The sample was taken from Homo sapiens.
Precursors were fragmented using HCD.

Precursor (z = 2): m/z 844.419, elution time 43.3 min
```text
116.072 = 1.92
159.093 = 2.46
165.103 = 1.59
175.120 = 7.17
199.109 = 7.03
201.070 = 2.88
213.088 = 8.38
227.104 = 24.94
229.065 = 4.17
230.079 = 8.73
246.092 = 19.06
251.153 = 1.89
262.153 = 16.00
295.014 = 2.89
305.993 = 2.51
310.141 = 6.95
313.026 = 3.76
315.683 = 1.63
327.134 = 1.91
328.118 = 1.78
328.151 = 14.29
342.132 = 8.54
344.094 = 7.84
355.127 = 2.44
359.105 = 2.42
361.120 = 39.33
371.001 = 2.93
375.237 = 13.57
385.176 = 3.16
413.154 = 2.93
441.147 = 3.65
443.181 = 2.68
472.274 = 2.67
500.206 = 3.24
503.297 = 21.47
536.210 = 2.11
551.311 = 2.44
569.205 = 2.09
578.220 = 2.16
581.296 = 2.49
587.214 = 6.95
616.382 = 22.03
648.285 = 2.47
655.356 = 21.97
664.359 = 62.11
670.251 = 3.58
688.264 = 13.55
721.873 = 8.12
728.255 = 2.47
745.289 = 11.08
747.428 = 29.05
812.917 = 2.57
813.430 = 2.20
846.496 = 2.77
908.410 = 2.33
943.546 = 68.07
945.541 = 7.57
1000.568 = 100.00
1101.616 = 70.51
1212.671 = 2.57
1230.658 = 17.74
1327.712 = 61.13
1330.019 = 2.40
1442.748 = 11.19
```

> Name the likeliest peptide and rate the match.
MNDPETGPVMLQISR
Reliability: very strong

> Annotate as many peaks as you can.
175.12 = y1, 199.11 = PE-CO internal, 213.09 = DP internal, 227.10 = PE internal, 229.07 = b2-NH3, 230.08 = ND internal, 246.09 = b2, 262.15 = y2, 310.14 = PET-H2O internal, 327.13 = NDP internal, 328.15 = PET internal, 342.13 = DPE internal, 344.09 = b3-NH3, 361.12 = b3, 375.24 = y3, 385.18 = PETG internal, 441.15 = b4-NH3, 443.18 = DPET internal, 472.27 = y8 2+, 503.30 = y4, 551.31 = y10 2+, 569.21 = b5-H2O, 581.30 = PETGPV internal, 587.21 = b5, 616.38 = y5, 655.36 = y12-H2O 2+, 664.36 = y12 2+, 670.25 = b6-H2O, 688.26 = b6, 721.87 = y13 2+, 728.26 = b7-NH3, 745.29 = b7, 747.43 = y6, 846.50 = y7, 943.55 = y8, 1000.57 = y9, 1101.62 = y10, 1230.66 = y11, 1327.71 = y12, 1442.75 = y13

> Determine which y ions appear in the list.
y1, y2, y3, y4, y5, y6, y7, y8, y9, y10, y11, y12 and y13.

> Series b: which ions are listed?
b2, b3, b5, b6 and b7.

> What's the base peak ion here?
m/z 1000.568 is due to y9, that is, the last 9 residues (GPVMLQISR), charge 1+.